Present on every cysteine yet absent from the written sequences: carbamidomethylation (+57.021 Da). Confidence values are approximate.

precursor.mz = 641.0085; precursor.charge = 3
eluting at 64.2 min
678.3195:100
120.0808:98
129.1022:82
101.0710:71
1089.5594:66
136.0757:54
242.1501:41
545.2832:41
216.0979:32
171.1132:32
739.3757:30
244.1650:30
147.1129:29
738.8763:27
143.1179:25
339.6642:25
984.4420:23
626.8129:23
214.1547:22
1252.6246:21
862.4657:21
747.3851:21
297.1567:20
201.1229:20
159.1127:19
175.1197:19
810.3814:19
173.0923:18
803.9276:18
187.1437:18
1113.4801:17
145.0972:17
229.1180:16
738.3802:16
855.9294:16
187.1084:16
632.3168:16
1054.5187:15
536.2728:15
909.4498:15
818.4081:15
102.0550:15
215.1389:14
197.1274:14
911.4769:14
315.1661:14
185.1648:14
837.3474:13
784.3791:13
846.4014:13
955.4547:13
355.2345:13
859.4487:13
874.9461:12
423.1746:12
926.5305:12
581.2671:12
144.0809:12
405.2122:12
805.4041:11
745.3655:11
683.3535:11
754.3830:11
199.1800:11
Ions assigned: 101.0710 = Q immonium, 102.0550 = E immonium, 120.0808 = F immonium, 129.1022 = y1-H2O, 136.0757 = Y immonium, 147.1129 = y1, 159.1127 = a2, 187.1084 = b2, 244.1650 = y2, 297.1567 = b3-H2O, 315.1661 = b3, 355.2345 = int(IQL), 405.2122 = int(QLY), 536.2728 = y9-H2O++, 545.2832 = y9++, 626.8129 = y10++, 683.3535 = y11++, 738.3802 = y12-H2O++, 738.8763 = y12-NH3++, 739.3757 = y12-NH3++ iso1, 747.3851 = y12++, 803.9276 = y13++, 859.4487 = y14-NH3++, 911.4769 = y15++, 1089.5594 = y9, 1252.6246 = y10
Possible identities: {"VSQIQLYPNEFEKTPK": "99%"}
Mods: none
Molecular formula: C88H137N21O27
Precursor mass error: +2.3 ppm
Cleavages seen: 9 of 15
Observed mass: 1920.004 Da
Residues whose order the peaks leave open: P8-T14

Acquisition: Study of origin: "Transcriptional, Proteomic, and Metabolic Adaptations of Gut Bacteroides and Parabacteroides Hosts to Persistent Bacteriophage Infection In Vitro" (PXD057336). Enzymatic digestion was performed using trypsin. Instrument and fragmentation method: Orbitrap Exploris 480, HCD.